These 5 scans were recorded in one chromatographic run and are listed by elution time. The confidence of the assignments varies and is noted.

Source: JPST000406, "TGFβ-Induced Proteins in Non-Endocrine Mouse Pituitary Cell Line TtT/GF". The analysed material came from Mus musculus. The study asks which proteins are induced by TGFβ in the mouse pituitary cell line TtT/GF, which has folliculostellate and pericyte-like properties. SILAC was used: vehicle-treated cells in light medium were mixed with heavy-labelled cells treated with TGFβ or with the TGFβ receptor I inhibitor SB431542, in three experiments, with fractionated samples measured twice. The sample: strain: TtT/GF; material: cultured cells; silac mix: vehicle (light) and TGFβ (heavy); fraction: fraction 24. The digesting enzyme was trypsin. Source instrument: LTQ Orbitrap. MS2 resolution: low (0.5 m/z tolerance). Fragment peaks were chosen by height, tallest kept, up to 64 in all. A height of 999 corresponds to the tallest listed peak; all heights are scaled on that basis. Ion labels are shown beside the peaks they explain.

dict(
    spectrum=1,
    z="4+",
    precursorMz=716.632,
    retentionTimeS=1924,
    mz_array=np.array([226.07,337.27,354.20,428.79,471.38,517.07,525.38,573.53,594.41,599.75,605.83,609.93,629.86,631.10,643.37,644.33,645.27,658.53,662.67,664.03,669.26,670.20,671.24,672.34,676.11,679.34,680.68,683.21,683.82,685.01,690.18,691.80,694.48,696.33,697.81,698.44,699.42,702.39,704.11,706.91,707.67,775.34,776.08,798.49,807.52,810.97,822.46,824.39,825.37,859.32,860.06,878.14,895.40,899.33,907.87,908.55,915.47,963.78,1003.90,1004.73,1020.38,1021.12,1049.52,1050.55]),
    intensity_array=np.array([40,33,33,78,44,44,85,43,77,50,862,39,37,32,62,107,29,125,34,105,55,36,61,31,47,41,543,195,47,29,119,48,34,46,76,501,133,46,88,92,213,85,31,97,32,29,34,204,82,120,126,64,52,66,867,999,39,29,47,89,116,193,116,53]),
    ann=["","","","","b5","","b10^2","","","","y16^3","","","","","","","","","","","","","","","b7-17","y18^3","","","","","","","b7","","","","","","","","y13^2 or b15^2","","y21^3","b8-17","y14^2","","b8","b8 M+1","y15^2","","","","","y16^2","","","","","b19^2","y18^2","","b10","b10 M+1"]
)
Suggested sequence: K[Label:13C(6)]PPAAPQQPQPPAPHPPQHPQNQAHR[Label:13C(6)]
Probability: 99%
Other candidates: -
Chemical formula: C114[13C]12H191N43O34; Share of listed intensity explained: 44%; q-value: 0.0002; Residues whose order the peaks leave open: K1-A5, P6-Q7, P9-Q10, A13-H19, P20-R26

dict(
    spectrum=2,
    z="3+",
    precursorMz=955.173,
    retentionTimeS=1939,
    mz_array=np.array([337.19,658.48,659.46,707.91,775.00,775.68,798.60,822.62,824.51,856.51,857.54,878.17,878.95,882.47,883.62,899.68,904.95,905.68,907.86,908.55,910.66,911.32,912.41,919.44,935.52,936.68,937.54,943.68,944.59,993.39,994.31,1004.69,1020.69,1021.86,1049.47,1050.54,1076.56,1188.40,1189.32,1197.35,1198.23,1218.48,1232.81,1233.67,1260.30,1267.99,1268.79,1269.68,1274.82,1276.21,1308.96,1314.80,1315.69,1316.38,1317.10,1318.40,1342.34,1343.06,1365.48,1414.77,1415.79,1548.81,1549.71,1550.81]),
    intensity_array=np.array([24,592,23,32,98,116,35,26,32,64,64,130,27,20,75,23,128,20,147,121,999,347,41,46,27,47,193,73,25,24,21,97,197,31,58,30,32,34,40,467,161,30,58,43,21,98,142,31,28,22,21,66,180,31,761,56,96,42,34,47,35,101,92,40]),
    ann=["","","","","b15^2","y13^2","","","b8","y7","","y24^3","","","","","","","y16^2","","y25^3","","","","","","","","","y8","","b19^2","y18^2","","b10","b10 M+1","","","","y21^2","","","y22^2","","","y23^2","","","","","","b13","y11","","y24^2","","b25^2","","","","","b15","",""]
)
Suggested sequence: K[Label:13C(6)]PPAAPQQPQPPAPHPPQHPQNQAHR[Label:13C(6)]
Probability: 99%
Other candidates: -
Chemical formula: C114[13C]12H191N43O34; Share of listed intensity explained: 56%; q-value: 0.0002; Residues whose order the peaks leave open: P6-Q8, P9-Q10, P11-A13, P14-H15, P16-Q18, P20-H25

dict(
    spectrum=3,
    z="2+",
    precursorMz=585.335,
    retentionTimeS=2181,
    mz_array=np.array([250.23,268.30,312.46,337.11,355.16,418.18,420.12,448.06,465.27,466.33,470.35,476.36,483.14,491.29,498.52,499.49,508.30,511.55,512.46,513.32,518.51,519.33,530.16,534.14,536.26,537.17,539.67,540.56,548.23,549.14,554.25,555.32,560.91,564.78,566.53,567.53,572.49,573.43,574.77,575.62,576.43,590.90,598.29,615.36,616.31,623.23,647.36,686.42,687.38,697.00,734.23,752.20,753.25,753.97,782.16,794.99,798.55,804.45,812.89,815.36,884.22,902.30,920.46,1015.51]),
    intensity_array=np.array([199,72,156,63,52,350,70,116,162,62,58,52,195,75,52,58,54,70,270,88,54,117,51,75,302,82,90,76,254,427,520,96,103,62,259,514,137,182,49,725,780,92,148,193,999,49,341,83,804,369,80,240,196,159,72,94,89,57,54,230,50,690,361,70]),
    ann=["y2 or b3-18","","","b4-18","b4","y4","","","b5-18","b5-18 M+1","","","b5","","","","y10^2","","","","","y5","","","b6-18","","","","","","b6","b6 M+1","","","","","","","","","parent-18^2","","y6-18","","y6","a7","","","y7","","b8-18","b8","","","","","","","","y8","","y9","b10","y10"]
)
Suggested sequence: GPLSQAPTPAPK[Label:13C(6)]
Probability: 99%
Other candidates: -
Chemical formula: C46[13C]6H86N14O16; Share of listed intensity explained: 52%; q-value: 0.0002; Residues whose order the peaks leave open: G1-P2, P9-A10, P11-K12

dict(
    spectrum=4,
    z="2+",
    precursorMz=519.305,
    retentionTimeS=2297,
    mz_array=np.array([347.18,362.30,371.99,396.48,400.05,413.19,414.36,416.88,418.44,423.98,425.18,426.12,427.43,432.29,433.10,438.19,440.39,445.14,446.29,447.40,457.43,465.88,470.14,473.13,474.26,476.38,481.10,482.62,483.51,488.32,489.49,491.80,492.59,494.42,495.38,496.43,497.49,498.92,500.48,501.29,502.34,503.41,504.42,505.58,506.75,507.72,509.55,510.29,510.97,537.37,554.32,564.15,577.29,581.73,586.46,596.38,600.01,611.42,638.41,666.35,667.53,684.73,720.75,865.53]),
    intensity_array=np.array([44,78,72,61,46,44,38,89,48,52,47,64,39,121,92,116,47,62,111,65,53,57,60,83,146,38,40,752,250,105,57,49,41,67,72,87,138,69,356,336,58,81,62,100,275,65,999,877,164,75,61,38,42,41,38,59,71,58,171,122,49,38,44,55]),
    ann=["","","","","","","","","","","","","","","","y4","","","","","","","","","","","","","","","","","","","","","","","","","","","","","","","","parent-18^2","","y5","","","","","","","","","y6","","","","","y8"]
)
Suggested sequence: ATNLTVSAVR[Label:13C(6)]
Probability: 90%
Other candidates: -
Chemical formula: C37[13C]6H78N14O15; Share of listed intensity explained: 17%; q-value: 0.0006; Residues whose order the peaks leave open: A1-T2, N3-L4, S7-R10

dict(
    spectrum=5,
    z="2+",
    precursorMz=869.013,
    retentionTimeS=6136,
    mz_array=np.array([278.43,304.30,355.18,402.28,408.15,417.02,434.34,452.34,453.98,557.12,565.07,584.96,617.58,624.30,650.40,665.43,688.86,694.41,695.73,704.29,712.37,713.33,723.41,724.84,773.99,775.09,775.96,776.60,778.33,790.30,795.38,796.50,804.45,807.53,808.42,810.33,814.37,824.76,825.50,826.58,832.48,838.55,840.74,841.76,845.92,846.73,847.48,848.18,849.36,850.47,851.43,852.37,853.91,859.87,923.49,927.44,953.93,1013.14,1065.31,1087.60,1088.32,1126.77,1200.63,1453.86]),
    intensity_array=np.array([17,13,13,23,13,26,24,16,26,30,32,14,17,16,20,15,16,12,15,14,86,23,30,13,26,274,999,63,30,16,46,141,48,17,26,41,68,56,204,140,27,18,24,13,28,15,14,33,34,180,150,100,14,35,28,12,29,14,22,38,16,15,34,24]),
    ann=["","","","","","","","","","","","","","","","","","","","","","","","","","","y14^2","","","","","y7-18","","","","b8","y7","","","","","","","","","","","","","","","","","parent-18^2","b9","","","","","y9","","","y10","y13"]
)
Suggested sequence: VSPPGVLC[Carbamidomethyl]LPVLNIPR[Label:13C(6)]
Probability: 70%
Other candidates: -